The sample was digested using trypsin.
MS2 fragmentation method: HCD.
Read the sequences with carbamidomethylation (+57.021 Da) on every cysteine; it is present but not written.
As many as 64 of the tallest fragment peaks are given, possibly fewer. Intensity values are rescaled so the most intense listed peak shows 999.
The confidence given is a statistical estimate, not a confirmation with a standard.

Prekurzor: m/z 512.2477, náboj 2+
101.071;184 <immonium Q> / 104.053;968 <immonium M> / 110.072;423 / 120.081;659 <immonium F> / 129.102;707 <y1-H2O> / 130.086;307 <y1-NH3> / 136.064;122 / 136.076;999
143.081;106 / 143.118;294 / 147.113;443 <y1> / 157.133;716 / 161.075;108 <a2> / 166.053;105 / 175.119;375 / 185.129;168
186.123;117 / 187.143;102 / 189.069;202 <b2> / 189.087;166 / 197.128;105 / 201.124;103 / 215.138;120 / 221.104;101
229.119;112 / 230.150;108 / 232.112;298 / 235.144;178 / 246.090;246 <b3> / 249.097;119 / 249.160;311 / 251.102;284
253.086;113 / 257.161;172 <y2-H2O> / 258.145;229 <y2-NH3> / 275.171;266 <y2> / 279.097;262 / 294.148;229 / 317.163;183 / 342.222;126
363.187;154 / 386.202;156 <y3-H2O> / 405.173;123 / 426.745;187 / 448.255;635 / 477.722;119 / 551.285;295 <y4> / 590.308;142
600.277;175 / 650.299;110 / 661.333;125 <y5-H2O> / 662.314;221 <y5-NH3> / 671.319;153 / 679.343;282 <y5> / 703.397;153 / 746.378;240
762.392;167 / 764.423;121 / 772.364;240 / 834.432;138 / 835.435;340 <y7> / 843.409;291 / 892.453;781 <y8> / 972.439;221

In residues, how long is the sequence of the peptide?
It contains 9 residues.

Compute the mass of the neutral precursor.
Result 1022.481 Da; calc: (m/z − 1.00728) × 2.

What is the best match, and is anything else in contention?
MGGVQFEQK
Conf.: 0.99

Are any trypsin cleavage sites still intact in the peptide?
No, none.

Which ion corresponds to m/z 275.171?
m/z 275.171 corresponds to y2, i.e. the last 2 residues (QK), charge 1+.

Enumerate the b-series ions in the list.
b2 and b3.